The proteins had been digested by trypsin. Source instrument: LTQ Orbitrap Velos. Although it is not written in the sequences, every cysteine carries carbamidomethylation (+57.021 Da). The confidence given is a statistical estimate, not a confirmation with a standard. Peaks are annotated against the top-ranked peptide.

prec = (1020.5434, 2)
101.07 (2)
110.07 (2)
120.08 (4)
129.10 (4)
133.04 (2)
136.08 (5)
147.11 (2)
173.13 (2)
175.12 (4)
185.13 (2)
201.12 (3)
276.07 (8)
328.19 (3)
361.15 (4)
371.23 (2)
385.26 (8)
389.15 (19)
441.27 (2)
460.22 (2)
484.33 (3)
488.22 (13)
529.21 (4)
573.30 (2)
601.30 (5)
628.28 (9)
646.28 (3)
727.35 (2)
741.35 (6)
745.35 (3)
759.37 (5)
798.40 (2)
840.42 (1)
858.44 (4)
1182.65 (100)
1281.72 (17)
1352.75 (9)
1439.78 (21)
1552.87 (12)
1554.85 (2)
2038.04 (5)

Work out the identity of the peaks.
1182.65 [y11], 1439.78 [y14], 389.15 [b3], 1281.72 [y12], 488.22 [b4], 1552.87 [y15], 1352.75 [y13], 276.07 [b2], 385.26 [y3], 759.37 [b7], 601.30 [b5], 858.44 [b8], 175.12 [y1], 361.15 [a3], 328.19 [internal-DIV], 484.33 [y4], 201.12 [internal-LS], 133.04 [a1], 173.13 [internal-LS-CO], 101.07 [imm(Q)], 371.23 [internal-VLSA], 573.30 [a5], 460.22 [a4], 441.27 [internal-DIVL], 840.42 [b8-H2O]

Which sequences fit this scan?
CDIVLSAVPSGSLQEVPLR (prob. 99%)

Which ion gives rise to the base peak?
m/z 1182.65 = y11; the last 11 residues (PSGSLQEVPLR), charge 1+.

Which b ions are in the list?
b2, b3, b4, b5, b7 and b8.